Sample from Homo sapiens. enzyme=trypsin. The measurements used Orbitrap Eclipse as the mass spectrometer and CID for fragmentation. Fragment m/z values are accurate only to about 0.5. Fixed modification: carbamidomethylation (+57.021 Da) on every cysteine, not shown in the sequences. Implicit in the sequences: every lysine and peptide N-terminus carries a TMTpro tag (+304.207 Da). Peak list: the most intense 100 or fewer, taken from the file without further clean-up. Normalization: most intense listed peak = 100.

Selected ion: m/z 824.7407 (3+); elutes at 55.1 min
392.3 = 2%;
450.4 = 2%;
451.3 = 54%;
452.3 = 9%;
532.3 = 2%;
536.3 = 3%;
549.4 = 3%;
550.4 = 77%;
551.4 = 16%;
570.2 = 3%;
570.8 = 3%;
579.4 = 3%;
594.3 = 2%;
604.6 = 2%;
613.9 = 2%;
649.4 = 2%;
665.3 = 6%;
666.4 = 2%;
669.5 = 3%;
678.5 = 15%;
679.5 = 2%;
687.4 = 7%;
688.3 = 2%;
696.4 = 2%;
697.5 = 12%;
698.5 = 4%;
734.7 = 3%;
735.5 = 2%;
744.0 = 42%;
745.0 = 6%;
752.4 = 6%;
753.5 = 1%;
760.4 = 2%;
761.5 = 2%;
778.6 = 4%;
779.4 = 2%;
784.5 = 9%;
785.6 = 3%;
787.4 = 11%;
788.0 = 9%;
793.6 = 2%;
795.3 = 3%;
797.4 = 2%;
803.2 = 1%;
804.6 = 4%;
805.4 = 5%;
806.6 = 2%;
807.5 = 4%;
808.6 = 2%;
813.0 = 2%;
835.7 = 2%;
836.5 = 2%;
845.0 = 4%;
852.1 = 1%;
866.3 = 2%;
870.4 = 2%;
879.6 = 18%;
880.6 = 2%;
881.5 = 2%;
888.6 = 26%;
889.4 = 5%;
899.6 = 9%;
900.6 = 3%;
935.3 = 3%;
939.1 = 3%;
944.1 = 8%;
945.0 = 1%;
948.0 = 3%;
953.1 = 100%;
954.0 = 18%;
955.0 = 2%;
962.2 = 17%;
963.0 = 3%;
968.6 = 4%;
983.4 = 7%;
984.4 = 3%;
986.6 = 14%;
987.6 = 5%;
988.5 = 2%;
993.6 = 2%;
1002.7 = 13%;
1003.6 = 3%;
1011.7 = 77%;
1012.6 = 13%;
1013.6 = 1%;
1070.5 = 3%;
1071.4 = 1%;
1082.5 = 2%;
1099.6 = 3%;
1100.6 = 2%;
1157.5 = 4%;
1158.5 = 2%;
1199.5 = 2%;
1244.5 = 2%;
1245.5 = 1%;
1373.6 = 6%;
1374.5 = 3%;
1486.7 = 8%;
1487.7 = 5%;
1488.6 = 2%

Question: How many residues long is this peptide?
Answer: 18 residues in total.

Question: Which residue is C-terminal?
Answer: Lysine (K)

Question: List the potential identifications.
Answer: SSDASACSSSEISDSFVK, very high

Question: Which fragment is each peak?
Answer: 451.3 (y1), 550.4 (y2), 697.5 (y3), 784.5 (y4), 899.6 (y5), 986.6 (y6), 1099.6 (y7), 392.3 (b1), 594.3 (b3), 665.3 (b4), 752.4 (b5), 983.4 (b7), 1070.5 (b8), 1157.5 (b9), 579.4 (b9 2+), 1373.6 (b11), 687.4 (b11 2+), 1486.7 (b12), 744.0 (b12 2+), 787.4 (b13 2+), 845.0 (b14 2+), 888.6 (b15 2+), 962.2 (b16 2+), 1011.7 (b17 2+), 881.5 (y5-H2O), 968.6 (y6-H2O), 805.4 (b6-H2O), 678.5 (b11-H2O 2+), 879.6 (b15-H2O 2+), 953.1 (b16-H2O 2+), 1002.7 (b17-H2O 2+), 452.3 (y1 M+1), 551.4 (y2 M+1), 666.4 (b4 M+1), 698.5 (y3 M+1), 753.5 (b5 M+1), 785.6 (y4 M+1), 806.6 (b6-H2O M+1), 900.6 (y5 M+1), 984.4 (b7 M+1), 987.6 (y6 M+1), 1071.4 (b8 M+1), 1100.6 (y7 M+1), 1158.5 (b9 M+1), 1374.5 (b11 M+1), 1487.7 (b12 M+1)

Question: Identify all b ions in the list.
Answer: b1, b3, b4, b5, b7, b8, b9, b11, b12, b13, b14, b15, b16 and b17.